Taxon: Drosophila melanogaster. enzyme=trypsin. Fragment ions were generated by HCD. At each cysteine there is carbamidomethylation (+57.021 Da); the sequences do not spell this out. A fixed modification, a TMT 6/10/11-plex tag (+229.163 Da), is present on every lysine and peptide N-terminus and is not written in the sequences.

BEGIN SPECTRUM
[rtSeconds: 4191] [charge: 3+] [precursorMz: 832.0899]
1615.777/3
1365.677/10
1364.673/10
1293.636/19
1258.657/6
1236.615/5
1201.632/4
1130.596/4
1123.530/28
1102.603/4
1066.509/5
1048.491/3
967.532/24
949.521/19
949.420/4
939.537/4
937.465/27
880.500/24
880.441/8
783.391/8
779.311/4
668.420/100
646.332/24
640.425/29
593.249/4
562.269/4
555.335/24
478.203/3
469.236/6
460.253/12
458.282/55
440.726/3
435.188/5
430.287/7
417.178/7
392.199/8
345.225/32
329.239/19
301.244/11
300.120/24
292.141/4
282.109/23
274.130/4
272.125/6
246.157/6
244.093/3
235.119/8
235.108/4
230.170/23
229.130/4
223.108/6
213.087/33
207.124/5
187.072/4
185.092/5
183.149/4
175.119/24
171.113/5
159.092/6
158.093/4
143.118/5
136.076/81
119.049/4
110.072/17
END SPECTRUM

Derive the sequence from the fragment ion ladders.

Precursor record: m/z 832.0899 | charge 3+ | neutral mass 2493.248 Da.

The y series is read from the C-terminus and starts from water plus a proton (19.018):
y1 175.119: +156.101 = R
y2 246.157: +71.038 = A
y3 345.225: +99.068 = V
y4 460.253: +115.028 = D
y5 646.332: +186.079 = W
y6 783.391: +137.059 = H
y7 880.441: +97.050 = P
y8 937.465: +57.024 = G
y9 1066.509: +129.044 = E
y10 1123.530: +57.021 = G
y11 1236.615: +113.085 = L/I
y12 1293.636: +57.021 = G
y13 1364.673: +71.037 = A
Subtract the last y ion from the whole peptide (MH+): 1129.58 = an unread stretch

For the b series, read from the N-terminus and start from a proton (1.007):
b1 329.239: +328.232 = V with the terminal +229.16
b2 458.282: +129.043 = E
b3 555.335: +97.053 = P
b4 668.420: +113.085 = L/I
b6 880.500: +212.080 = a gap that may be D + P (this step gives no order)
b7 967.532: +87.032 = S
b8 1130.596: +163.064 = Y
b9 1201.632: +71.036 = A
b10 1258.657: +57.025 = G

Sequence with mass gaps: VEPL{212.080}SYAGLGEGPHWDVAR. L stands for leucine or isoleucine, which have the same mass.

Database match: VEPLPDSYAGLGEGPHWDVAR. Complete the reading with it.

- PD: calculated 212.080, observed 212.080
Total: 2493.249 Da calculated, 2493.248 Da from the precursor.

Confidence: 0.99
Fragment ions:
110.07 immonium H
136.08 immonium Y
143.12 int(GL-CO)
158.09 y1-NH3
159.09 immonium W
171.11 int(GL)
175.12 y1
185.09 int(PD-CO)
187.07 int(GE)
207.12 int(PH-CO)
213.09 int(PD)
229.13 y2-NH3
230.17 cleaved tag
235.11 int(YA)
235.12 int(PH)
244.09 int(GEG)
246.16 y2
282.11 int(PDS-H2O)
292.14 int(GPH)
300.12 int(PDS)
301.24 a1
329.24 b1
345.23 y3
392.20 y6^2+
430.29 a2
440.73 y7^2+
458.28 b2
460.25 y4
469.24 y8^2+
555.34 b3
562.27 y10^2+
640.43 a4
646.33 y5
668.42 b4
783.39 y6
880.44 y7
880.50 b6
937.47 y8
939.54 a7
949.52 b7-H2O
967.53 b7
1048.49 y9-H2O
1066.51 y9
1102.60 a8
1123.53 y10
1130.60 b8
1201.63 b9
1236.62 y11
1258.66 b10
1293.64 y12
1364.67 y13
1365.68 y13 M+1